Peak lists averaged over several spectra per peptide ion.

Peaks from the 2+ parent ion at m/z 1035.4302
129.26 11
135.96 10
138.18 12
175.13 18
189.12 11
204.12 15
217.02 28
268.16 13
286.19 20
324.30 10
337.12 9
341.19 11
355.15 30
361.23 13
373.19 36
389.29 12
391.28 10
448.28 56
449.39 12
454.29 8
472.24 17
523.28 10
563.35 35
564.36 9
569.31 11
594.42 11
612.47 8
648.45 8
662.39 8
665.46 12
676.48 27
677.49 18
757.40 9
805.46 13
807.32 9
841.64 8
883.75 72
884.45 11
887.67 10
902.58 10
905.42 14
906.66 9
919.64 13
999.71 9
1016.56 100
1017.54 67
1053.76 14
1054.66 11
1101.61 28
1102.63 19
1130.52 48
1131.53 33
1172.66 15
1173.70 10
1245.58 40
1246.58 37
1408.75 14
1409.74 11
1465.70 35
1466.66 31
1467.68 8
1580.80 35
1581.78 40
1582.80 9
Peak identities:
- 175.13: y1
- 361.23: y3
- 448.28: y4
- 563.35: y5
- 676.48: y6
- 805.46: y7
- 1016.56: y9
- 1130.52: y10
- 1245.58: y11
- 1408.75: y12
- 1465.70: y13
- 1580.80: y14
- 883.75: y16++
- 217.02: b2
- 391.28: b4
- 662.39: b7
- 373.19: b4-H2O
- 472.24: b5-H2O
- 807.32: b8-H2O
- 189.12: a2
- 286.19: b3-H2O or y2-H2O
- 449.39: y4 iso1
- 564.36: y5 iso1
- 1017.54: y9 iso1
- 1131.53: y10 iso1
- 1246.58: y11 iso1
- 1409.74: y12 iso1
- 1466.66: y13 iso1
- 1581.78: y14 iso1
Sequences that fit:
#1 DTSSVDGYDNPNELDSGER (confidence 99%)
Molecular formula: C82H124N24O39
Bonds covered: 15 of 18
Residues the ladder does not order: D1-T2, P11-N12, G17-E18

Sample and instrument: The sample analysed here came from Zea mays. MS2 fragmentation method: HCD. Fragment tolerance: 0.5 m/z.